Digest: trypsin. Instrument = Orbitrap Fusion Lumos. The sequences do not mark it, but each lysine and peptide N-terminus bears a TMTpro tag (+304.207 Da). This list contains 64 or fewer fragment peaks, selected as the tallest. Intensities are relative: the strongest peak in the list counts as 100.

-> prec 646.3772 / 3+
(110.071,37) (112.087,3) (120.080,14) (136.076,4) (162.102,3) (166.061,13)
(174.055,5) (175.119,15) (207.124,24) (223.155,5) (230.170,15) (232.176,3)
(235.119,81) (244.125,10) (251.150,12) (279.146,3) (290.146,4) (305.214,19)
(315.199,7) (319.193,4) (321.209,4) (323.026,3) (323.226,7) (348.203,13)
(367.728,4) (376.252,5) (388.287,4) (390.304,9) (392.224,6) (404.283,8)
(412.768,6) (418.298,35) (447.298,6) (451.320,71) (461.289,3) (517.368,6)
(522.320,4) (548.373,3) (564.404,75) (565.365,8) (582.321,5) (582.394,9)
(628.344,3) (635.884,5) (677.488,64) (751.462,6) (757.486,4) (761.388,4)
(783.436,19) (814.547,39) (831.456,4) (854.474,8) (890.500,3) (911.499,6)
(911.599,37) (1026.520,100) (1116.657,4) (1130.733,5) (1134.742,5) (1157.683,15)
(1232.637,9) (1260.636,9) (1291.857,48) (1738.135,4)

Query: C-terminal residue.
Lysine, written K.

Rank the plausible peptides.
LFW(+31.99)AGDPHLIK (90%)

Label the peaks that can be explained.
110.071: immonium H, 120.080: immonium F, 207.124: internal PH-CO, 223.155: internal HL-CO, 235.119: internal PH, 251.150: internal HL, 305.214: cleaved tag, 348.203: internal PHL, 390.304: a1, 418.298: b1, 451.320: y1, 461.289: internal PHLI, 564.404: y2, 565.365: b2, 677.488: y3, 783.436: b3, 814.547: y4, 854.474: b4, 911.499: b5, 911.599: y5, 1026.520: b6, 1232.637: a8, 1260.636: b8